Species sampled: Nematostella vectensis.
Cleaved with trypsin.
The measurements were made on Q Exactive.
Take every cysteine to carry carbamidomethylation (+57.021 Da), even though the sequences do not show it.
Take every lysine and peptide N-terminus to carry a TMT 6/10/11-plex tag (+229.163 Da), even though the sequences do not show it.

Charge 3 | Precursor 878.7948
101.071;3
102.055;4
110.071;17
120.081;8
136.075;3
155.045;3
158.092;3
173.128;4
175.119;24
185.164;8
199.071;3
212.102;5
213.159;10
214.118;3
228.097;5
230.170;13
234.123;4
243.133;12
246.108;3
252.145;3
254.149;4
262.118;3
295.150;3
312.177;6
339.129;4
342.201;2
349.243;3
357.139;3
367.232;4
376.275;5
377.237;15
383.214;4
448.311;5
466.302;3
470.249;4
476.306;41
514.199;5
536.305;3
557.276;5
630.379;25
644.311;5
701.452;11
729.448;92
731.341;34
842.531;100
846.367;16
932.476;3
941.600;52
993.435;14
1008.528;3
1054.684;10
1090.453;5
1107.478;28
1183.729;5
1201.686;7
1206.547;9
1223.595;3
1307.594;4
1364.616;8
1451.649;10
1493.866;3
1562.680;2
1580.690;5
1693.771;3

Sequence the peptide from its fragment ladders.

The neutral mass of the precursor (m/z 878.7948, 3+) is 2633.363 Da.

y ions: C-terminus first, starting mass water plus a proton (19.018):
y1 175.119: +156.101 = R
y2 312.177: +137.058 = H
y3 383.214: +71.037 = A
y4 470.249: +87.035 = S
y5 557.276: +87.027 = S
y6 644.311: +87.035 = S
y7 731.341: +87.030 = S
y8 846.367: +115.026 = D
y9 993.435: +147.068 = F
y10 1107.478: +114.043 = N
y11 1206.547: +99.069 = V
y12 1307.594: +101.047 = T
y13 1364.616: +57.022 = G
y14 1451.649: +87.033 = S
y15 1580.690: +129.041 = E
y16 1693.771: +113.081 = L/I
Difference between MH+ and the last y ion: 940.60 = an unassigned stretch

b ions read from the N-terminal end; the starting point is a proton (1.007):
b1 377.237: +376.230 = F with the terminal +229.16
b2 476.306: +99.069 = V
b4 630.379: +154.073 = a gap, perhaps G + P
b5 729.448: +99.069 = V
b6 842.531: +113.083 = L/I
b7 941.600: +99.069 = V
b8 1054.684: +113.084 = L/I
b9 1183.729: +129.045 = E

So far the sequence reads FV<gap 154.073>VLVLESGTVNFDSSSSAHR, with masses in place of the unread parts. L is written for L/I.

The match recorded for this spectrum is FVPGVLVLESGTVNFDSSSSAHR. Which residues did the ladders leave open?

154.073 Da is PG, whose residues add up to 154.074.
The whole peptide comes to 2633.365 Da, against 2633.363 measured.

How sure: 99%
Peaks accounted for: 175.12 y1 +R, 312.18 y2 +H, 383.21 y3 +A, 470.25 y4 +S, 557.28 y5 +S, 644.31 y6 +S, 731.34 y7 +S, 846.37 y8 +D, 993.44 y9 +F, 1107.48 y10 +N, 1206.55 y11 +V, 1307.59 y12 +T, 1364.62 y13 +G, 1451.65 y14 +S, 1580.69 y15 +E, 1693.77 y16 +L, 377.24 b1 +F, 476.31 b2 +V, 630.38 b4 +PG, 729.45 b5 +V, 842.53 b6 +L, 941.60 b7 +V, 1054.68 b8 +L, 1183.73 b9 +E, 158.09 y1-NH3, 295.15 y2-NH3, 1090.45 y10-NH3, 1562.68 y15-H2O, 349.24 a1, 448.31 a2, 701.45 a5, 185.16 internal VL-CO, 213.16 internal VL, 214.12 internal VN, 228.10 internal SGT-H2O, 234.12 internal NF-CO, 243.13 internal LE, 246.11 internal SGT, 254.15 internal VPG, 262.12 internal NF, 342.20 internal VLE, 367.23 internal PGVL, 466.30 internal PGVLV, 102.06 imm E, 110.07 imm H, 120.08 imm F, 230.17 whole tag